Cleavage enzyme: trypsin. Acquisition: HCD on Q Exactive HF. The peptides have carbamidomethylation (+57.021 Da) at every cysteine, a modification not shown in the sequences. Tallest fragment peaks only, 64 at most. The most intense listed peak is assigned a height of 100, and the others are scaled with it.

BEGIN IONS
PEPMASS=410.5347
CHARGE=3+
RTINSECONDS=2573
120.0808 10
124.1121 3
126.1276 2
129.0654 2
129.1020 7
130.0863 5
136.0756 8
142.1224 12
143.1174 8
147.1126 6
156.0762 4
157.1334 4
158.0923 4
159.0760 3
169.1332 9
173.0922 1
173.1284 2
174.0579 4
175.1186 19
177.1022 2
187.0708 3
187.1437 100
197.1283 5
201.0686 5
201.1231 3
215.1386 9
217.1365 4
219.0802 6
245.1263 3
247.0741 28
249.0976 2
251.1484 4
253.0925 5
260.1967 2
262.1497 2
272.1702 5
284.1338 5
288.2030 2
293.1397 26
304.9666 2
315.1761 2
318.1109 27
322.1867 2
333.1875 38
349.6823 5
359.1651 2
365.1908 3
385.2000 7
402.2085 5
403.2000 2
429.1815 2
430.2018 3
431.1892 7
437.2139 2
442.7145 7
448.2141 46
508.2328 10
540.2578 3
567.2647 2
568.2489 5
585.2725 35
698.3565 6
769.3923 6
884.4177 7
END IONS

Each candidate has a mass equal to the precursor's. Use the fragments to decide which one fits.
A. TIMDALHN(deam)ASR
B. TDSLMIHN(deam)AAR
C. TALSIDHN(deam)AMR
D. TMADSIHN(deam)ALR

Answer: A

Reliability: confident, 99%
What each peak is: [(158.0923, "y1-NH3"), (159.0760, "AS internal"), (175.1186, "y1"), (187.0708, "DA internal"), (187.1437, "a2"), (197.1283, "b2-H2O"), (215.1386, "b2"), (219.0802, "MD-CO internal"), (245.1263, "y2-NH3"), (247.0741, "MD internal"), (251.1484, "LH internal"), (253.0925, "HN(deam) internal"), (262.1497, "y2"), (284.1338, "y5-H2O++"), (293.1397, "y5++"), (315.1761, "y3-H2O"), (318.1109, "MDA internal"), (322.1867, "ALH internal"), (333.1875, "y3"), (349.6823, "y6++"), (385.2000, "y7++"), (430.2018, "y4-H2O"), (431.1892, "y4-NH3"), (437.2139, "DALH internal"), (442.7145, "y8++"), (448.2141, "y4"), (508.2328, "y9++"), (567.2647, "y5-H2O"), (568.2489, "y5-NH3"), (585.2725, "y5"), (698.3565, "y6"), (769.3923, "y7"), (884.4177, "y8")]